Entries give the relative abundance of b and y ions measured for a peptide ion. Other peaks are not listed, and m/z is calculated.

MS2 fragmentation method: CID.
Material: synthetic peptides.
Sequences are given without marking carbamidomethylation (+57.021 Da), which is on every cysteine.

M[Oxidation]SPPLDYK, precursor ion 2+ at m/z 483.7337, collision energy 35
147.113 [1] y1
235.075 [33] b2
310.176 [42] y2
332.127 [1] b3
366.700 [11] y6^2
425.203 [2] y3
429.180 [18] b4
538.287 [1] y4
542.264 [2] b5
635.340 [5] y5
657.291 [27] b6
732.393 [100] y6
819.425 [5] y7
820.355 [3] b7

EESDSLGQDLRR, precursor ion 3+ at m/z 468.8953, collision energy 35
166.114 [1] y2^2
175.119 [1] y1
222.656 [4] y3^2
259.092 [1] b2
280.169 [5] y4^2
344.198 [5] y5^2
346.124 [1] b3
372.709 [100] y6^2
429.251 [26] y7^2
444.304 [3] y3
472.767 [16] y8^2
530.281 [51] y9^2
559.331 [1] y4
573.797 [94] y10^2
638.318 [1] y11^2
744.411 [1] y6
944.527 [1] y8
961.375 [1] b9

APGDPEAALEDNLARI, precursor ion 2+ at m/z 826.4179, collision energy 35
288.203 [3] y2
341.146 [31] b4
359.240 [4] y3
438.198 [1] b5
472.264 [3] y8^2
472.324 [3] y4
543.301 [1] y10^2
567.241 [8] b6
586.367 [29] y5
638.278 [11] b7
656.349 [40] y12^2
701.394 [19] y6
709.315 [9] b8
713.862 [2] y13^2
742.373 [1] y14^2
760.871 [30] b15^2
790.899 [38] y15^2
830.437 [9] y7
943.521 [37] y8
951.442 [6] b10
1014.558 [37] y9
1066.469 [14] b11
1085.595 [25] y10
1180.512 [4] b12
1214.638 [5] y11
1293.596 [4] b13
1311.690 [100] y12
1364.633 [2] b14
1426.717 [2] y13
1483.739 [8] y14
1580.792 [1] y15